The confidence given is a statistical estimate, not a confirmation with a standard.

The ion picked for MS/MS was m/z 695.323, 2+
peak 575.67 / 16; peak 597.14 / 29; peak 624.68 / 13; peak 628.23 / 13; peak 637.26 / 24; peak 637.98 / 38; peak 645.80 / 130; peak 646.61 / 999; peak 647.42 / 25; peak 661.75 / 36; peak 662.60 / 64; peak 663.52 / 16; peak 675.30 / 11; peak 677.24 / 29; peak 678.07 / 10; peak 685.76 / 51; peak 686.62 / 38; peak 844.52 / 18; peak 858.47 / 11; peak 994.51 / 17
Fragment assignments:
b9 858.47
parent-H3PO4^2+ 646.61
Sequences that fit:
  AATTSNPSKFS(ph)AK (prob. 0.75)
  AATTSNPS(ph)KFSAK (prob. 0.10)
  other (prob. 0.15)
The fragments leave the site open.

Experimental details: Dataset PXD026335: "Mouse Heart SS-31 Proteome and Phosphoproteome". Sample origin: Mus musculus. The study asks how aging changes the heart proteome and phosphoproteome in mice, and whether the mitochondria-targeted peptide elamipretide (SS-31) reverses these changes. Hearts from young mice, old mice, and old mice treated with elamipretide for 8 weeks were analysed by label-free shotgun proteomics. Experimental condition: material: heart; extract: phosphopeptide enrichment (Fe-IMAC); method: LTQ Orbitrap Velos, CID ion trap MS/MS. Proteolysis was carried out with trypsin. For these spectra the fragmentation method was CID. Fragment tolerance: 0.5 m/z.